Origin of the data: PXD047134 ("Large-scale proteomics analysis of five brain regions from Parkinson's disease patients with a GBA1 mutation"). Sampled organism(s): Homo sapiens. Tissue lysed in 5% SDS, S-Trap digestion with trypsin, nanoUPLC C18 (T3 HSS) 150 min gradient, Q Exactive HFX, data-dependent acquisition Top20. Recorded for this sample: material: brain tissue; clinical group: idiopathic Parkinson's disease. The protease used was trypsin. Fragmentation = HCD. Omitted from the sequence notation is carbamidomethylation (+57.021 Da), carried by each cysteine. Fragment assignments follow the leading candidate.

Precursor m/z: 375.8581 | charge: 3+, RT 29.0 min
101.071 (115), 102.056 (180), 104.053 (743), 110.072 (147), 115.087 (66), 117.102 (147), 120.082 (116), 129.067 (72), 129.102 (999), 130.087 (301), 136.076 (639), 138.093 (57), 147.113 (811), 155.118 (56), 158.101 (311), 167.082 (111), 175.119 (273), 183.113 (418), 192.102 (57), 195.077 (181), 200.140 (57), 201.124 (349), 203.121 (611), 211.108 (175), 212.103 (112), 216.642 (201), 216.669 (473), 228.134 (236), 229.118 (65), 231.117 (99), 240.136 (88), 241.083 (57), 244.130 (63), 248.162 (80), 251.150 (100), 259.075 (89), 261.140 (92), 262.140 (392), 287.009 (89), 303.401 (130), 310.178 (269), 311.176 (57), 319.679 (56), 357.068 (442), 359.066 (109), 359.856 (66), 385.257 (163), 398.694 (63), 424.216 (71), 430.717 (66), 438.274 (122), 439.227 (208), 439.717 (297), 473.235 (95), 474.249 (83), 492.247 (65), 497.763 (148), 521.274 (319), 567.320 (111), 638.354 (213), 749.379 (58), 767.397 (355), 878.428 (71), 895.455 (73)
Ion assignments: y1+ +K at 147.113, y2+ +Y at 310.178, y3+ +K at 438.274, y4+ +E at 567.320, y5+ +A at 638.354, y5++ at 319.679, y6+ +E at 767.397, y7+ +Q at 895.455, y8++ +V at 497.763, b2+ +MV at 231.117, y1-H2O+ at 129.102, y1-NH3+ at 130.087, y6-H2O+ at 749.379, y7-NH3+ at 878.428, y7-H2O++ at 439.227, y7-NH3++ at 439.717, a2+ at 203.121, VQ-CO internal at 200.140, VQ internal at 228.134, AEKY internal at 492.247, immonium Q at 101.071, immonium E at 102.056, immonium M at 104.053, immonium Y at 136.076
Top candidate: MVQEAEKYK 0.99
PTMs: none; Monoisotopic mass: 1124.5536 Da; Mass error: -1.0 ppm; Backbone bonds with an ion: 8 of 8; Measured neutral mass: 1124.552 Da; Order not fixed by the main ion series: none